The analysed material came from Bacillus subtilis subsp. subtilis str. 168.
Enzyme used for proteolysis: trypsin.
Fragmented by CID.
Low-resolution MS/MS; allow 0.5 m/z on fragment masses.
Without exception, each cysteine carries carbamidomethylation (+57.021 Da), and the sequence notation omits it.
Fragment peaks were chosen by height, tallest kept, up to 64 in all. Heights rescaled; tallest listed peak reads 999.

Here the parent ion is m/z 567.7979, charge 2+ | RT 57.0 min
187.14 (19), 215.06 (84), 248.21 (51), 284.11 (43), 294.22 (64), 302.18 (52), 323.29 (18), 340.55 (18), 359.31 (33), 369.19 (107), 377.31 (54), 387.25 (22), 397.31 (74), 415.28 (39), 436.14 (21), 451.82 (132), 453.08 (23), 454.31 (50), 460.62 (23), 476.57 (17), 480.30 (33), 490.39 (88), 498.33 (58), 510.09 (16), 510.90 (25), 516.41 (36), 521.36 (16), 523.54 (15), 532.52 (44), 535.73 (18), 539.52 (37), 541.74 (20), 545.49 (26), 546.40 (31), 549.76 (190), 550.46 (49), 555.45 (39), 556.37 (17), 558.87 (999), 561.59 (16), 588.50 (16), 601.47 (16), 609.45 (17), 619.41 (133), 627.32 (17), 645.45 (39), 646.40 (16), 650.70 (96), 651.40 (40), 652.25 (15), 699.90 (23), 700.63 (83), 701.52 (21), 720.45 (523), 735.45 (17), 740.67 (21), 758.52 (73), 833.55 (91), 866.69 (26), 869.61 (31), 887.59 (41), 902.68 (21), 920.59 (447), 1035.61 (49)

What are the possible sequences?
VDSLTEIETK
Probability correct: 99%

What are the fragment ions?
m/z 187.14: a2
m/z 215.06: b2
m/z 248.21: y2
m/z 284.11: b3-18
m/z 302.18: b3
m/z 359.31: y3-18
m/z 377.31: y3
m/z 387.25: a4
m/z 397.31: b4-18
m/z 415.28: b4
m/z 451.82: y8-18^2
m/z 490.39: y4
m/z 498.33: b5-18
m/z 516.41: b5
m/z 558.87: precursor-18^2
m/z 619.41: y5
m/z 645.45: b6
m/z 646.40: b6 iso1
m/z 720.45: y6
m/z 758.52: b7
m/z 833.55: y7
m/z 869.61: b8-18
m/z 887.59: b8
m/z 920.59: y8
m/z 1035.61: y9

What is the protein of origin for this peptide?
Flagellar motor switch protein FliM (fliM, P23453), residues 143 to 152.